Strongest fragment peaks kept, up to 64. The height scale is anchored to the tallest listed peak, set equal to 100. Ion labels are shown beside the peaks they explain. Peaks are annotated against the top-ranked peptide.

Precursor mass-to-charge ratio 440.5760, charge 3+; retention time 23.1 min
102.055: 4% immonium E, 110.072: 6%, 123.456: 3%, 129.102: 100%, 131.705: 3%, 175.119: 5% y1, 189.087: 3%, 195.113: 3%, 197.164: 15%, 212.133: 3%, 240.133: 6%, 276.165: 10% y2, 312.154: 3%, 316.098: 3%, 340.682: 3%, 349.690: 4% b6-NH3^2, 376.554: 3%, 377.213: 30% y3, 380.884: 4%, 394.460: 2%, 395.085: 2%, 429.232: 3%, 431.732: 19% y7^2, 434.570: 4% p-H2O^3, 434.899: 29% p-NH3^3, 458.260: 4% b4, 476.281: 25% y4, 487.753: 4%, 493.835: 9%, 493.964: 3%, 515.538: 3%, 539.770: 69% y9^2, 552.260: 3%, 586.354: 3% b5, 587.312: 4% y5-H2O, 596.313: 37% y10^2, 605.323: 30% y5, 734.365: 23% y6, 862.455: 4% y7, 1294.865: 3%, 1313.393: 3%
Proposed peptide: KISEKEEVTTR
Conf.: 0.99
Modified residues: none
Monoisotopic mass: 1318.7092 Da
Error: -2.3 ppm
Protein: Lamin-B2 (LMNB2, Q03252)
Protein positions: 77-87
Species: Homo sapiens
Observed mass: 1318.706 Da
Stretches of unproven order: S3-E4

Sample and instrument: The sample derives from Homo sapiens. Experimental condition: clinical group: acute myeloid leukemia; method: Q Exactive LC-MS/MS. Method used for fragmentation: HCD.